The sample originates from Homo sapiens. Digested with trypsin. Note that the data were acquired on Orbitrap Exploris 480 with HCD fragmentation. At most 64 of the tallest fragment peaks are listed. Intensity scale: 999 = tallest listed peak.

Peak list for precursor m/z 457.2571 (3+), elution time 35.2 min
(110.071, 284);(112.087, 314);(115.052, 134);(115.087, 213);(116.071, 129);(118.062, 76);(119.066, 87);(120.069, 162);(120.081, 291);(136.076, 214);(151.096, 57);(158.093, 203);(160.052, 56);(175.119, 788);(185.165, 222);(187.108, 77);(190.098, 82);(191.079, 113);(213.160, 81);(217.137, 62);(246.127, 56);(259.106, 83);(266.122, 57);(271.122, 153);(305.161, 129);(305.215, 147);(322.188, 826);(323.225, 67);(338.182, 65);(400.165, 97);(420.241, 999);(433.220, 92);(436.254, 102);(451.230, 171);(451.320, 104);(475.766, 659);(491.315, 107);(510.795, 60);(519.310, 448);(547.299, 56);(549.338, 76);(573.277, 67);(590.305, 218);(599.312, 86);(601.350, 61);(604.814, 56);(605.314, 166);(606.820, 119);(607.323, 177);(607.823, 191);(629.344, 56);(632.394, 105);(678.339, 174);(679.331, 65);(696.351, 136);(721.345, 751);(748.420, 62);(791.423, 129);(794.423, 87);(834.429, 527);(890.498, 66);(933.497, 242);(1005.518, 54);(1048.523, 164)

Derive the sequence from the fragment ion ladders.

The precursor at m/z 457.2571, charge 3+, has a neutral mass of 1368.749 Da.

The y ladder begins at 19.018 (water plus a proton) and is read from the C-terminus:
y1 175.119: +156.101 = R
y2 322.188: +147.069 = F
y3 451.230: +129.042 = E
The gap from the last y ion to the whole peptide (MH+) is 918.53, which corresponds to a gap, not read here

In the b series, reading runs from the N-terminus and begins at a proton (1.007):
b1 420.241: +419.234 = D with the terminal +304.21
b2 519.310: +99.069 = V
b3 632.394: +113.084 = L/I

The complement of y 451.230 lies 287.14 from b 632.394: tentatively M + R, or T + W, order unknown

Sequence with mass gaps: (tmtpro)-DVL(287.14 Da)EFR. L = Leu or Ile.

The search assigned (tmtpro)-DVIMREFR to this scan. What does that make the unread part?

- MR: calculated 287.142, observed 287.14
Calculated mass 1368.751 Da; observed 1368.749 Da.

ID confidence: very strong
Identified fragments:
175.119 → y1
322.188 → y2
451.230 → y3
475.766 → y7++
420.241 → b1
519.310 → b2
632.394 → b3
158.093 → y1-NH3
305.161 → y2-NH3
433.220 → y3-H2O
590.305 → y4-NH3
721.345 → y5-NH3
834.429 → y6-NH3
933.497 → y7-NH3
491.315 → a2
185.165 → VI-CO internal
213.160 → VI internal
112.087 → Imm-R-NH3
120.081 → Imm-F
305.215 → cleaved tag